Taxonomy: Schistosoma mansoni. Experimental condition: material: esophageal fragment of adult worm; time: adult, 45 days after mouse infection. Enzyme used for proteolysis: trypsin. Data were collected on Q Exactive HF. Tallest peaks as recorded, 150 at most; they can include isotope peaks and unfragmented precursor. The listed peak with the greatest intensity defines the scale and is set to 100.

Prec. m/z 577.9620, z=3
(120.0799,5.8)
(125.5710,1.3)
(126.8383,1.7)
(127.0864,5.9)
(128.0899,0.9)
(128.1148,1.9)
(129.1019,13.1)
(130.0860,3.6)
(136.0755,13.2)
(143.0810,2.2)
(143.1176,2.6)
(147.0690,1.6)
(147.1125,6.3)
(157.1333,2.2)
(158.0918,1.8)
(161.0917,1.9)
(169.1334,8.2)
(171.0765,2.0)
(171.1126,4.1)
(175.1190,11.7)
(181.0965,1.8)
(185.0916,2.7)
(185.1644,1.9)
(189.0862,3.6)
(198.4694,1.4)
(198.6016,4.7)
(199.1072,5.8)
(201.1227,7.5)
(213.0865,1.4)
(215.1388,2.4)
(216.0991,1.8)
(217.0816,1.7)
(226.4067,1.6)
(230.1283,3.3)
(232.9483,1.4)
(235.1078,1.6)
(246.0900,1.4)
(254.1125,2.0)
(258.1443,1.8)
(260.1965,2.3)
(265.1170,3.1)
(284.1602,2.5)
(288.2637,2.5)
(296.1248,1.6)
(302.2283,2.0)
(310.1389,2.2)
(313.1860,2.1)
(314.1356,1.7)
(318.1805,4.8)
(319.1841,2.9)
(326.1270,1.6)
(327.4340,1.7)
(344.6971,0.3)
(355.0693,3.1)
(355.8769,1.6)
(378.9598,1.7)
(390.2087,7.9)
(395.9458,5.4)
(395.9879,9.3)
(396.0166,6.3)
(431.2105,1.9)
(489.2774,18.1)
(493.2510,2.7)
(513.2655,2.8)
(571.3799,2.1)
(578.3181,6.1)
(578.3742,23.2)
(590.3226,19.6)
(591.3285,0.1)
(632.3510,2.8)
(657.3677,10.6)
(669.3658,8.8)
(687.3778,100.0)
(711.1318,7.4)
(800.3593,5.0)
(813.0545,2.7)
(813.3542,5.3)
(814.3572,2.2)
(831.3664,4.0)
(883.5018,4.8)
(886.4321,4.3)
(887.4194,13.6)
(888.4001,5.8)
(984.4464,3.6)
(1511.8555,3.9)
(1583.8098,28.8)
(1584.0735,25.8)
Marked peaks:
y1-NH3	158.0918
a2	161.0917
b2-H2O	171.0765
y1	175.1190
b2	189.0862
internal SGA	216.0991
b3-H2O	284.1602
internal SEP-H2O	296.1248
internal SEP	314.1356
y4	390.2087
b4	431.2105
y5	489.2774
internal PTVSGA	513.2655
y6	590.3226
y6 isotope	591.3285
y7-H2O	669.3658
y7	687.3778
b8-H2O	831.3664
y9	883.5018
Call: STLETTSEPVPTVSGAR
ID confidence: very strong
Elemental formula: C72H122N20O29
Calculated mass: 1730.8687 Da
Bonds covered: 8 of 16
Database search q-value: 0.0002